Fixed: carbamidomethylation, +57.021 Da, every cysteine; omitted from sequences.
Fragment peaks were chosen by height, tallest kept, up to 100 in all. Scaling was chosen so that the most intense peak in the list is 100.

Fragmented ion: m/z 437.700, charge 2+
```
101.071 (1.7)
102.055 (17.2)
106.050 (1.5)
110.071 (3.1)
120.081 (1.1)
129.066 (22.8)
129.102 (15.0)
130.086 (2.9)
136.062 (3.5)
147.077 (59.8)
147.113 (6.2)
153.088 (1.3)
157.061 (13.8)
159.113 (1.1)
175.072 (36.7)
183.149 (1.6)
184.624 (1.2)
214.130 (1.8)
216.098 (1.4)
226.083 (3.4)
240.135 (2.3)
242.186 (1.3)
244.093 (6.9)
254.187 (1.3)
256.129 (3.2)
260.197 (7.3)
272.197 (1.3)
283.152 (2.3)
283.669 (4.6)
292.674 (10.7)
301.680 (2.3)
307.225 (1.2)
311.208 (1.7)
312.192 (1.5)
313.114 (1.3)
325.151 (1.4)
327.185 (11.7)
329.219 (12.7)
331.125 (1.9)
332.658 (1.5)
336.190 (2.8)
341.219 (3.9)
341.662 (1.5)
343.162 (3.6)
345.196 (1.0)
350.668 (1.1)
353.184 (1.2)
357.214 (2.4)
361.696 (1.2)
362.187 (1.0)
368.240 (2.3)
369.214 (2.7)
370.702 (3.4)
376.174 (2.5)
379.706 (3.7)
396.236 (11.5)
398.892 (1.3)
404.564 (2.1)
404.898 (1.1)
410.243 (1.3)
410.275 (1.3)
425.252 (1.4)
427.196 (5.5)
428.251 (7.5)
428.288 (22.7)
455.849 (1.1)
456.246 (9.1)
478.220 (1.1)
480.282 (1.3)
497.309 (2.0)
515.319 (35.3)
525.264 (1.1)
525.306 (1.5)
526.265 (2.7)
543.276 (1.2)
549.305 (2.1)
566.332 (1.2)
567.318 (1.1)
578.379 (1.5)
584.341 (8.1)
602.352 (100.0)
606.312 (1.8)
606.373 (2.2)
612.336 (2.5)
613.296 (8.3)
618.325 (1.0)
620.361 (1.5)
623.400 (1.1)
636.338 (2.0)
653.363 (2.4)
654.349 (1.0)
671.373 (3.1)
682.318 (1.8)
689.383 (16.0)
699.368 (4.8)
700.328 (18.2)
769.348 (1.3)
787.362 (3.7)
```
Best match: SSSSVS(ph)LK [99%]
Elemental formula: C32H60N9O17P
Explained intensity: 63%
Order not shown by the fragments: none
Identified fragments: 147.113 y1 | 260.197 y2 | 427.196 y3 | 526.265 y4 | 613.296 y5 | 700.328 y6 | 350.668 y6²⁺ | 787.362 y7 | 175.072 b2 | 129.102 y1-H2O | 130.086 y1-NH3 | 242.186 y2-H2O | 329.219 y3-H3PO4 | 428.288 y4-H3PO4 | 515.319 y5-H3PO4 | 602.352 y6-H3PO4 | 682.318 y6-H2O | 301.680 y6-H3PO4²⁺ | 341.662 y6-H2O²⁺ | 689.383 y7-H3PO4 | 769.348 y7-H2O | 345.196 y7-H3PO4²⁺ | 157.061 b2-H2O | 244.093 b3-H2O | 331.125 b4-H2O | 147.077 a2

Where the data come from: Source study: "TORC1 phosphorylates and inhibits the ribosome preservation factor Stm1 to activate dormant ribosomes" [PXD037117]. The study covers Saccharomyces cerevisiae and Homo sapiens. Sample details: extract: phosphopeptides (Fe(III)-IMAC enrichment). Instrument | Orbitrap Fusion Lumos.